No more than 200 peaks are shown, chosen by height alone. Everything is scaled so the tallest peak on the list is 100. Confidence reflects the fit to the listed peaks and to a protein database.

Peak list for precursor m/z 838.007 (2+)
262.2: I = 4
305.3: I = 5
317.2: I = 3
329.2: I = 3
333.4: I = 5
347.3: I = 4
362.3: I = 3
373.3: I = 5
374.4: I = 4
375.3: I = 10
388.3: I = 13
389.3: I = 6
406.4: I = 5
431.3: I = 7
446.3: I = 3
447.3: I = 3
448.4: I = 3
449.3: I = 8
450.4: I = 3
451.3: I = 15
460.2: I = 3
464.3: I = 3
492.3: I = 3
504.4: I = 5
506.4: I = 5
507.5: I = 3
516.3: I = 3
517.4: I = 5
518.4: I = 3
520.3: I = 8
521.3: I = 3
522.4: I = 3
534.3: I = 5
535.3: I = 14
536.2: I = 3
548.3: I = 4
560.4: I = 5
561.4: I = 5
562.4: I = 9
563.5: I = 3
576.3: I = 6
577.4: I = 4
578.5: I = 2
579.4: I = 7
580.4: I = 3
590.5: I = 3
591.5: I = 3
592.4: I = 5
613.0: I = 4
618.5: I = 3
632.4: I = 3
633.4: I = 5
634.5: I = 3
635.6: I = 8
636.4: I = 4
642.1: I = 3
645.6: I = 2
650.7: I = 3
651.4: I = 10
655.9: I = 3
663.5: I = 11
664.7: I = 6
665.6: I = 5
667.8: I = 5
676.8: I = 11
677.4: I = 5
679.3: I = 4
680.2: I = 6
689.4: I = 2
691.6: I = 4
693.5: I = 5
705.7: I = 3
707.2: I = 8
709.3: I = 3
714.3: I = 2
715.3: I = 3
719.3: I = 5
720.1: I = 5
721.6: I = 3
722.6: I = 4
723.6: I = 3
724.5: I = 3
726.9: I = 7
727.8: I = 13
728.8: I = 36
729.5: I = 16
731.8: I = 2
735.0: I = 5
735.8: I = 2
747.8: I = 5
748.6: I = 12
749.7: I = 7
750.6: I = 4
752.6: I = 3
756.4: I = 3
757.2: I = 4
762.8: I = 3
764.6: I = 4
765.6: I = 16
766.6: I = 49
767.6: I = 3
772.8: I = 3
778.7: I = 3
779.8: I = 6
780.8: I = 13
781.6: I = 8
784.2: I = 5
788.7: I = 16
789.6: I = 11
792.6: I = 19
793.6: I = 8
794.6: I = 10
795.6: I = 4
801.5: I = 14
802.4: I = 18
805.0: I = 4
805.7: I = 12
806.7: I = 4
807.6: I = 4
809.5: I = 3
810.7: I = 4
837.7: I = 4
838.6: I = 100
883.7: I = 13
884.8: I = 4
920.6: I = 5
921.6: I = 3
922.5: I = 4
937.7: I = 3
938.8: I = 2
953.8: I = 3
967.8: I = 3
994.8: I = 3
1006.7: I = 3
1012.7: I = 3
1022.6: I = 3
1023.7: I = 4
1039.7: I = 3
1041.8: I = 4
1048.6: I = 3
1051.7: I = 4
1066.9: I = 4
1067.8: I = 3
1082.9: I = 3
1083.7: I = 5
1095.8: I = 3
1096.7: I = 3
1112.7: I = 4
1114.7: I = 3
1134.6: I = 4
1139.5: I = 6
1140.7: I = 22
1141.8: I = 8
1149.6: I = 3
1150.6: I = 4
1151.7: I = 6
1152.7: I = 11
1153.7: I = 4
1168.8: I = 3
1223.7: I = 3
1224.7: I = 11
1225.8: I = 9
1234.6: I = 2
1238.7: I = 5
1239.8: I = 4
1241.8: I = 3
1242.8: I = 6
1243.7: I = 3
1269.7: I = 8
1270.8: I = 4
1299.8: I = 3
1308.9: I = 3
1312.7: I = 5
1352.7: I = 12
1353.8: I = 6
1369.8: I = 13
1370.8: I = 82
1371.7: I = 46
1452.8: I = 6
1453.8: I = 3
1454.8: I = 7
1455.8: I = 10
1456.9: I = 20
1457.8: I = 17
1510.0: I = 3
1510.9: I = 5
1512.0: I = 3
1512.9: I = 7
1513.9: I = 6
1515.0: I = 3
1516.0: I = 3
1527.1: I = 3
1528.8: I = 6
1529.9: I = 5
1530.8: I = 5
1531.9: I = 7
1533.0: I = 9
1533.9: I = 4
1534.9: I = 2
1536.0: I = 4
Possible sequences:
1. [iTRAQ8plex]-TEGAEK[iTRAQ8plex]K[iTRAQ8plex] [probable, 90%]
Modifications: an iTRAQ 8-plex tag on the N-terminus, an iTRAQ 8-plex tag on K6 and an iTRAQ 8-plex tag on K7; Elemental formula: C52[13C]21H127N18[15N]3O22; Intensity explained: 13%; Cleavages seen: 6 of 6; Source protein: 14-3-3 protein zeta/delta (Ywhaz, P63102)
Peak annotations: 451.3 y1 +K[iTRAQ8plex], 883.7 y2 +K[iTRAQ8plex], 1012.7 y3 +E, 1083.7 y4 +A, 1140.7 y5 +G, 1269.7 y6 +E, 635.6 y6++, 406.4 b1 +[iTRAQ8plex]-T, 535.3 b2 +E, 592.4 b3 +G, 663.5 b4 +A, 792.6 b5 +E, 1224.7 b6 +K[iTRAQ8plex], 517.4 b2-H2O, 536.2 b2 M+1, 793.6 b5 M+1, 884.8 y2 M+1, 1141.8 y5 M+1, 1225.8 b6 M+1, 1270.8 y6 M+1

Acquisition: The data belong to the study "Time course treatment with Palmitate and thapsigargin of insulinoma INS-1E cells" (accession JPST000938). The origin of the sample is Rattus rattus. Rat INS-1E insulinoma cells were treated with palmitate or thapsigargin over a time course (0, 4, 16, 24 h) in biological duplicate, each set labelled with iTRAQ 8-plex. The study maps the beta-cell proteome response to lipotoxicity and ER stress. Recorded for this sample: material: INS-1E insulinoma cells; strain: INS-1E. Peptides were generated by digestion with trypsin. Acquisition: CID on LTQ Orbitrap Velos. Low-resolution MS/MS; allow 0.5 m/z on fragment masses.